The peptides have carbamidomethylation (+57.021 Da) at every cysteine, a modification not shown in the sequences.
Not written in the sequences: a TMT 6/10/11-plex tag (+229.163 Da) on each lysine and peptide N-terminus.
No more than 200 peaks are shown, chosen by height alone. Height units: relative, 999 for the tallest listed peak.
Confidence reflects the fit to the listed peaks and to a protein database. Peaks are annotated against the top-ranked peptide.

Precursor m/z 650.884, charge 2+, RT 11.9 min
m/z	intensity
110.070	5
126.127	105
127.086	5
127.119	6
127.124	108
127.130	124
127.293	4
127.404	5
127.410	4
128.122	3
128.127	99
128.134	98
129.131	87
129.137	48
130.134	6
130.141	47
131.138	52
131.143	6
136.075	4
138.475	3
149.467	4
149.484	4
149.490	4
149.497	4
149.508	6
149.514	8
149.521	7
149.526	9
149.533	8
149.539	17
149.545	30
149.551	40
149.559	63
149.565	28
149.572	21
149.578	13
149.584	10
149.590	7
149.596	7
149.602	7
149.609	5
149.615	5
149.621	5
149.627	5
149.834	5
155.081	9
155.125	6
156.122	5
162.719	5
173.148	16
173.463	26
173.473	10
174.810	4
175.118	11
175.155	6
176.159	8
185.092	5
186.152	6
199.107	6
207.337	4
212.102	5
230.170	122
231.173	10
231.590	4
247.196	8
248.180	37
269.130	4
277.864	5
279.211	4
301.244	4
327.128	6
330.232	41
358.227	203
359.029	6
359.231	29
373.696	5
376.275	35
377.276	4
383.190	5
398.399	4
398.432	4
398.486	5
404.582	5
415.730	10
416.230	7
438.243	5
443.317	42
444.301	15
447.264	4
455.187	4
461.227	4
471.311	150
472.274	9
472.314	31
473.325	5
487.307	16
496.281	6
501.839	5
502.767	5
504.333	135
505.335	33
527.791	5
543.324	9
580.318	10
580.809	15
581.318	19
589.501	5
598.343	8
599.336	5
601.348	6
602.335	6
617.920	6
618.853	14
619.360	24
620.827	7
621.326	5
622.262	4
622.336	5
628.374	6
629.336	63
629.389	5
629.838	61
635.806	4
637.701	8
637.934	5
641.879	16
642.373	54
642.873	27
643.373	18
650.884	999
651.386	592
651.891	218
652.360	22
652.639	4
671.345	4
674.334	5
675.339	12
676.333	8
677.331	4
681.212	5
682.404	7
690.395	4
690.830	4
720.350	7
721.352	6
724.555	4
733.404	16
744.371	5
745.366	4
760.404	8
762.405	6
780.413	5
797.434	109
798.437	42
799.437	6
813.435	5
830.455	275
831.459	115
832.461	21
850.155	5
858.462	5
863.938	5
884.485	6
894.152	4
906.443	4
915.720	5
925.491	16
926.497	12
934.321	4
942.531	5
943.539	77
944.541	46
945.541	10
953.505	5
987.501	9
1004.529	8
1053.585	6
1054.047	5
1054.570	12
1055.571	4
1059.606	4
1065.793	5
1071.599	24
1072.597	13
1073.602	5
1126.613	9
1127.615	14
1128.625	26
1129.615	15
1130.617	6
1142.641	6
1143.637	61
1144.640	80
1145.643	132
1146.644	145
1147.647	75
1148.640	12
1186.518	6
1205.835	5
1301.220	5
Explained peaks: 376.275 = y1+ +K, 504.333 = y2+ +Q, 619.360 = y3+ +D, 733.404 = y4+ +N, 830.455 = y5+ +P, 415.730 = y5++, 943.539 = y6+ +L, 472.274 = y6++, 358.227 = b1+ +Q, 471.311 = b2+ +L, 682.404 = b4+ +PN, 797.434 = b5+ +D, 925.491 = b6+ +Q, 487.307 = y2-NH3+, 601.348 = y3-H2O+, 602.335 = y3-NH3+, 813.435 = y5-NH3+, 780.413 = b5-NH3+, 330.232 = a1+, 443.317 = a2+, 641.879 = p-H2O++, 642.373 = p-NH3++, 650.884 = p++, 212.102 = int PN, 327.128 = int PND, 455.187 = int PNDQ, 230.170 = intact tag, 126.127 = reporter, 127.119 = reporter, 127.124 = reporter, 127.130 = reporter, 128.122 = reporter, 128.127 = reporter, 128.134 = reporter, 129.131 = reporter, 129.137 = reporter, 130.134 = reporter, 130.141 = reporter, 131.138 = reporter, 131.143 = reporter, 231.173 = intact tag isotope, 359.231 = b1+ isotope, 377.276 = y1+ isotope, 416.230 = y5++ isotope, 472.314 = b2+ isotope, 505.335 = y2+ isotope, 642.873 = p-NH3++ isotope, 643.373 = p-NH3++ 2nd isotope, 651.386 = p++ isotope, 651.891 = p++ 2nd isotope, 798.437 = b5+ isotope, 799.437 = b5+ 2nd isotope, 831.459 = y5+ isotope, 832.461 = y5+ 2nd isotope, 926.497 = b6+ isotope, 944.541 = y6+ isotope, 945.541 = y6+ 2nd isotope
Top hit: QLPNDQK (0.99)
PTMs: only the fixed ones; Molecular formula: C51[13C]8H99N13[15N]2O17; Share of listed intensity explained: 72%; Bonds covered: 6 of 6; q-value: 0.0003; From protein: chitinase (CTHT_0048020, G0SAW4); Position in protein: 130-136; Organism: Chaetomium thermophilum; Residues whose order the peaks leave open: none

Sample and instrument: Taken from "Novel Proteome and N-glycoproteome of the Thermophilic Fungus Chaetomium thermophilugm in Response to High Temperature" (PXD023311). Organism: Thermochaetoides thermophila. Sample conditions: strain: CGMCC 3.17990; material: mycelium; medium: CCM medium; time: 3 days growth; temperature: 30, 50 and 55 °C mixed in one TMT set; fraction: 17. Digestion: trypsin. Measured on Q Exactive Plus (HCD).